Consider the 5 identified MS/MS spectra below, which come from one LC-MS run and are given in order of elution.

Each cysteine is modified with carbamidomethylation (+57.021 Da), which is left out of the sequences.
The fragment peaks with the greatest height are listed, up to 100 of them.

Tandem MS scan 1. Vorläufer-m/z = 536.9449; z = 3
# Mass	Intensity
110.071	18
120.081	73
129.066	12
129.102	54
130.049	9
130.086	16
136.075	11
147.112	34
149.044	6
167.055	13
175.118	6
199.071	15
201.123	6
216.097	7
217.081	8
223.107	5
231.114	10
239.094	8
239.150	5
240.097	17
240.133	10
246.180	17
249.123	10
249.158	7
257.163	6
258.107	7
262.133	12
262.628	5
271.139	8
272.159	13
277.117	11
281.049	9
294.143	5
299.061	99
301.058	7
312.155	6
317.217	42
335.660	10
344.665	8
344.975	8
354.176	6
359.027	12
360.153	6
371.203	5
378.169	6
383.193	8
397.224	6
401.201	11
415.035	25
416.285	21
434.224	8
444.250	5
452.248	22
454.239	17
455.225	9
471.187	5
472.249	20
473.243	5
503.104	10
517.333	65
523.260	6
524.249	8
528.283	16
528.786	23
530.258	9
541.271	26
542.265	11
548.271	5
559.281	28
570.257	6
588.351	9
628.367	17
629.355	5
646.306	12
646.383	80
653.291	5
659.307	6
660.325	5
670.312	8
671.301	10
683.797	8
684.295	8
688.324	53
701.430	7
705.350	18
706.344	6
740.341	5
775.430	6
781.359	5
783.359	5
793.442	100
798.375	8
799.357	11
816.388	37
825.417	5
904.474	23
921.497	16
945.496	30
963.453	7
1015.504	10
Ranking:
1. KQNTSEQFETVAVK - 99%
Assignments: 120.081 is b(2)-H2O(2+) | 129.102 is y(1)-H2O | 130.086 is y(1)-NH3 | 147.112 is y(1) | 199.071 is int SE-H2O | 201.123 is int TV | 216.097 is int NT | 217.081 is int SE | 239.150 is b(2)-H2O | 240.097 is int EQ-H2O | 240.133 is b(2)-NH3 | 246.180 is y(2) | 249.123 is int FE-CO | 257.163 is b(2) | 258.107 is int EQ | 271.139 is b(5)-H2O(2+) | 272.159 is int TVA | 277.117 is int FE | 317.217 is y(3) | 335.660 is b(6)-H2O(2+) | 344.665 is b(6)(2+) | 354.176 is b(3)-NH3 | 371.203 is b(3) | 397.224 is y(7)(2+) | 401.201 is int ETVA | 416.285 is y(4) | 452.248 is y(8)-H2O(2+) | 454.239 is b(4)-H2O | 455.225 is b(4)-NH3 | 472.249 is b(4) | 517.333 is y(5) | 541.271 is b(5)-H2O | 559.281 is b(5) | 628.367 is y(6)-H2O | 660.325 is a(6) | 670.312 is b(6)-H2O | 671.301 is b(6)-NH3 | 688.324 is b(6) | 775.430 is y(7)-H2O | 793.442 is y(7) | 798.375 is b(7)-H2O | 799.357 is b(7)-NH3 | 816.388 is b(7) | 904.474 is y(8)-NH3 | 921.497 is y(8) | 963.453 is b(8)

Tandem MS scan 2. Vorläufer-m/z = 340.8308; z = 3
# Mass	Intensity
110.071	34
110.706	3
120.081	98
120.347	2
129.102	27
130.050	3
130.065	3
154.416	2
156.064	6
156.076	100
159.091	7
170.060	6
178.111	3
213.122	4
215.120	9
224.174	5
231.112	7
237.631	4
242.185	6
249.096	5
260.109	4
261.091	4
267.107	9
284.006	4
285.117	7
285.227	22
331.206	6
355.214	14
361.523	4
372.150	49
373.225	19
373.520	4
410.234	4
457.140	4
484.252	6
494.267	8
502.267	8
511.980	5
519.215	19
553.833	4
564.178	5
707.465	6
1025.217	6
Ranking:
1. KLMEFSEH - 99%
Assignments: 110.071 is immonium H | 120.081 is immonium F | 156.076 is y(1) | 178.111 is b(3)-H2O(2+) | 224.174 is b(2)-H2O | 242.185 is b(2) | 260.109 is y(4)(2+) | 261.091 is int ME | 267.107 is y(2)-H2O | 285.117 is y(2) | 355.214 is b(3)-H2O | 372.150 is y(3) | 373.225 is b(3) | 484.252 is b(4)-H2O | 502.267 is b(4) | 519.215 is y(4)

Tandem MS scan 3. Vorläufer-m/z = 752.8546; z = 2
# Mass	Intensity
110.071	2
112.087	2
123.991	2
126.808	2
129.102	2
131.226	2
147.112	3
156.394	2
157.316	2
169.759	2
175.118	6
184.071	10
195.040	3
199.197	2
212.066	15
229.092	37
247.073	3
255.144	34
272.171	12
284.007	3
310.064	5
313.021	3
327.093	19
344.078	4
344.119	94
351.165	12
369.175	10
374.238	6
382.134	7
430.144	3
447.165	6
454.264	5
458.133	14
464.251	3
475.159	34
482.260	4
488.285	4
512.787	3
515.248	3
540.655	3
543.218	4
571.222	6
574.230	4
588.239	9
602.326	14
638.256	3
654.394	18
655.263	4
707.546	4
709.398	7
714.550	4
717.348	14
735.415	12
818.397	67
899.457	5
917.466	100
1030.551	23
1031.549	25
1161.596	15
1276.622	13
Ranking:
1. NNDMIVTDNNGAVK - 99%
Assignments: 129.102 is y(1)-H2O | 147.112 is y(1) | 212.066 is b(2)-NH3 | 229.092 is b(2) | 247.073 is int DM | 327.093 is b(3)-NH3 | 344.119 is b(3) | 374.238 is y(4) | 447.165 is a(4) | 458.133 is b(4)-NH3 | 475.159 is b(4) | 488.285 is y(5) | 571.222 is b(5)-NH3 | 588.239 is b(5) | 602.326 is y(6) | 717.348 is y(7) | 818.397 is y(8) | 899.457 is y(9)-H2O | 917.466 is y(9) | 1030.551 is y(10) | 1031.549 is y(10) iso1 | 1161.596 is y(11) | 1276.622 is y(12)

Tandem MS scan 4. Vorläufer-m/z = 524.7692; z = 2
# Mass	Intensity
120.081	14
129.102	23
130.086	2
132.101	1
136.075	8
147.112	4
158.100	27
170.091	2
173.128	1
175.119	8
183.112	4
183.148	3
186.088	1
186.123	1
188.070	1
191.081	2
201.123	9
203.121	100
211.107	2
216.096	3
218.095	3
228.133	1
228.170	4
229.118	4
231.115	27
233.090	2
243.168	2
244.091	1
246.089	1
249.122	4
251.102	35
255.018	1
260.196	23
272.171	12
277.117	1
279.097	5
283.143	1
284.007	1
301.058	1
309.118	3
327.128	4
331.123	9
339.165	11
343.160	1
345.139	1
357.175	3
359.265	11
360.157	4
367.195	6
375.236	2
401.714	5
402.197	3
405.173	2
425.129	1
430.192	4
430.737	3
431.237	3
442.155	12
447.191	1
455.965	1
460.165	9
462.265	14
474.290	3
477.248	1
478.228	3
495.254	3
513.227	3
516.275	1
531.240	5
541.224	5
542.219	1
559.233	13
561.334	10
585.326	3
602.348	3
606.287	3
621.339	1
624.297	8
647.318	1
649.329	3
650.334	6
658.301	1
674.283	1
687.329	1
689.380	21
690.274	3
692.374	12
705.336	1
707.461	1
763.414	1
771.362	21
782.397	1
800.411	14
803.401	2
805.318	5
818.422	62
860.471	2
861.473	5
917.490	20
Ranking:
1. MVESQDVKI - 99%
Assignments: 132.101 is y(1) | 201.123 is int VE-CO | 203.121 is a(2) | 211.107 is int VE-H2O | 216.096 is int SQ | 228.170 is int VK | 229.118 is int VE | 231.115 is b(2) | 243.168 is y(2)-NH3 | 244.091 is int QD | 260.196 is y(2) | 327.128 is int ESQ-H2O | 331.123 is int SQD | 343.160 is int QDV | 345.139 is int ESQ | 359.265 is y(3) | 360.157 is b(3) | 430.192 is int SQDV | 447.191 is b(4) | 460.165 is int ESQD | 474.290 is y(4) | 585.326 is y(5)-NH3 | 602.348 is y(5) | 689.380 is y(6) | 690.274 is b(6) | 800.411 is y(7)-H2O | 818.422 is y(7) | 917.490 is y(8)

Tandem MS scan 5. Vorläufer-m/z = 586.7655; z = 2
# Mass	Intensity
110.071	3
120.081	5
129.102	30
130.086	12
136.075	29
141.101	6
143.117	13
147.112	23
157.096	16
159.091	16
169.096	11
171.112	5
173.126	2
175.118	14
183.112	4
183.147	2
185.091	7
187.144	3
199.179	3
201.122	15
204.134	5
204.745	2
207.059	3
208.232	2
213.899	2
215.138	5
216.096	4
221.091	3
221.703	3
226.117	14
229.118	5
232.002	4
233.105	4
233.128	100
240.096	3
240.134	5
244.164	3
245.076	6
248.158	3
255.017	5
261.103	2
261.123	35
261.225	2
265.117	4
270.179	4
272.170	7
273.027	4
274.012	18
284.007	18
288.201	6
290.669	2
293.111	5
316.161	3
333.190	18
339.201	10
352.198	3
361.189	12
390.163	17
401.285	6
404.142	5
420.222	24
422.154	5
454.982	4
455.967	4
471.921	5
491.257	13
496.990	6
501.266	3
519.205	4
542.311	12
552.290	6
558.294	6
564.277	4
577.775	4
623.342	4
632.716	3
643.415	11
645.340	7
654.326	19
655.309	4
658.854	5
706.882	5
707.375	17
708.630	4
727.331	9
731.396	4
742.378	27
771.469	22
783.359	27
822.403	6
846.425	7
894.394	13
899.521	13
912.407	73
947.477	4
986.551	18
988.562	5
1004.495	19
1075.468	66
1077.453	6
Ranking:
1. PYEEYASWK - 99%
Assignments: 129.102 is y(1)-H2O | 130.086 is y(1)-NH3 | 136.075 is immonium Y | 147.112 is y(1) | 159.091 is immonium W | 233.128 is a(2) | 261.123 is b(2) | 265.117 is int YE-CO | 293.111 is int YE | 316.161 is y(2)-NH3 | 333.190 is y(2) | 390.163 is b(3) | 404.142 is int YEE-H2O | 420.222 is y(3) | 422.154 is int YEE | 491.257 is y(4) | 519.205 is b(4) | 654.326 is y(5) | 783.359 is y(6) | 894.394 is y(7)-H2O | 912.407 is y(7) | 1075.468 is y(8)

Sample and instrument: organism=Homo sapiens. How were the ions fragmented? By HCD.